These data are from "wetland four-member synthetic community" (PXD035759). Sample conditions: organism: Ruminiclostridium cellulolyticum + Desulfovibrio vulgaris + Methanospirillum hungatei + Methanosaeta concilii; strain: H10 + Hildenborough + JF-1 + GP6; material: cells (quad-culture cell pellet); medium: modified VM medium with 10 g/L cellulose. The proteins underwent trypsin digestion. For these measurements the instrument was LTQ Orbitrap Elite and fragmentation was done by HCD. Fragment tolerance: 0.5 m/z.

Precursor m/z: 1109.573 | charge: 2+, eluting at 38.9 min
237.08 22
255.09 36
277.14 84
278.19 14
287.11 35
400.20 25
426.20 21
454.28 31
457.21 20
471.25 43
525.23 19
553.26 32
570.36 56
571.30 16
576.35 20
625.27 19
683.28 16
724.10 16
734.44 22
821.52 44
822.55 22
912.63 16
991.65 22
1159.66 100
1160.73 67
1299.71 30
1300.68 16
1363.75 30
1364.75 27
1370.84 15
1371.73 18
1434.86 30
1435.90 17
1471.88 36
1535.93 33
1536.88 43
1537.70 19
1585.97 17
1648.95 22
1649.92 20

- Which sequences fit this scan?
  NGDLAVITAGM[Oxidation]PAGISGTTNTLK
Chance of being right: 99%

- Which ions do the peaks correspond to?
  287.11 [b3], 400.20 [b4], 454.28 [b5-NH3], 471.25 [b5], 553.26 [b6-NH3], 570.36 [b6], 571.30 [b6 isotope], 576.35 [y5], 683.28 [b7], 734.44 [y7], 821.52 [y8], 822.55 [y8 isotope], 912.63 [b10], 991.65 [y10], 1159.66 [y12], 1160.73 [y12 isotope], 1363.75 [y14], 1364.75 [y14 isotope], 1434.86 [y15], 1435.90 [y15 isotope], 1535.93 [y16], 1648.95 [y17], 1649.92 [y17 isotope]

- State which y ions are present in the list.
  y5, y7, y8, y10, y12, y14, y15, y16 and y17.